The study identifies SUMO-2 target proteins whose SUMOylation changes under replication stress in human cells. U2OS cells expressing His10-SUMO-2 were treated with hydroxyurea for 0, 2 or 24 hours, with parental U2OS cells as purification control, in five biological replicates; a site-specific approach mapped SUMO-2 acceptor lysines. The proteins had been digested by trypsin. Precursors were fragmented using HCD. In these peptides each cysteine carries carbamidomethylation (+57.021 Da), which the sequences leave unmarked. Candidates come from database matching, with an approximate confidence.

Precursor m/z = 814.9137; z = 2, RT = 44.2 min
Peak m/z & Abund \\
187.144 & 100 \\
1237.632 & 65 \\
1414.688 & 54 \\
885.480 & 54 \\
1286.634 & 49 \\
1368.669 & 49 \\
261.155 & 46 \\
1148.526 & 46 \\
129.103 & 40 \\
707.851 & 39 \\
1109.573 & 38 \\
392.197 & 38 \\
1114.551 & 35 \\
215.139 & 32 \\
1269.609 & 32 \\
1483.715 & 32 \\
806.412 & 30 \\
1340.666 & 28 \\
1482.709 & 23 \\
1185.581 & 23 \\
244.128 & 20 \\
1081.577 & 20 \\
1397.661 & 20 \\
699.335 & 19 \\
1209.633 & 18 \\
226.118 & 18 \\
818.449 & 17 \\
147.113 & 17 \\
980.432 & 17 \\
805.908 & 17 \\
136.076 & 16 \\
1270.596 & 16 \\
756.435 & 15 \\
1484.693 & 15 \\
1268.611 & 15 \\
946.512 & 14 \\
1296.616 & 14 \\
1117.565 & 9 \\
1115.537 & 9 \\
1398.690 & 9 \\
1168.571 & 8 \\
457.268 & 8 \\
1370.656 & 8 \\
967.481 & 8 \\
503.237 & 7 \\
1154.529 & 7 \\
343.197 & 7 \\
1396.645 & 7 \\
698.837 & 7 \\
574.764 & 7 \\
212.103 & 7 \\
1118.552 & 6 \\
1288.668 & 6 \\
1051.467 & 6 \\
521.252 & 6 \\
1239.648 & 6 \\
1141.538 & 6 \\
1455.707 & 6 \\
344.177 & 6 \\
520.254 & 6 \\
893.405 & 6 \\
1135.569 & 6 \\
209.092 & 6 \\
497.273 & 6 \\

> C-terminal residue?
Lysine, written K.

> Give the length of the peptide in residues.
A total of 13 residues.

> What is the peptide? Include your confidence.
TIQTAFRQYQMNK
Reliability: 99%

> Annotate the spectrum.
* 129.103 = y1-H2O
* 136.076 = Imm-Y
* 147.113 = y1
* 187.144 = a2
* 215.139 = b2
* 244.128 = y2-NH3
* 261.155 = y2
* 343.197 = b3
* 392.197 = y3
* 497.273 = b5-H2O
* 520.254 = y4
* 698.837 = y11-H2O++
* 699.335 = y11-NH3++
* 707.851 = y11++
* 805.908 = p-H2O++
* 806.412 = p-NH3++
* 818.449 = b7
* 946.512 = b8
* 967.481 = y7
* 1081.577 = a9
* 1109.573 = b9
* 1114.551 = y8
* 1168.571 = y9-NH3
* 1185.581 = y9
* 1209.633 = a10
* 1237.632 = b10
* 1268.611 = y10-H2O
* 1269.609 = y10-NH3
* 1286.634 = y10
* 1368.669 = b11
* 1397.661 = y11-NH3
* 1414.688 = y11
* 1482.709 = b12
* 1483.715 = b12 isotope

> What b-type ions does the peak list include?
b2, b3, b7, b8, b9, b10, b11 and b12.

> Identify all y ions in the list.
y1, y2, y3, y4, y7, y8, y9, y10 and y11.

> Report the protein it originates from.
IQ motif and SEC7 domain-containing protein 1 (IQSEC1, Q6DN90), residues 140 to 152.

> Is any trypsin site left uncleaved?
Missed cleavage count: 1; located after R7.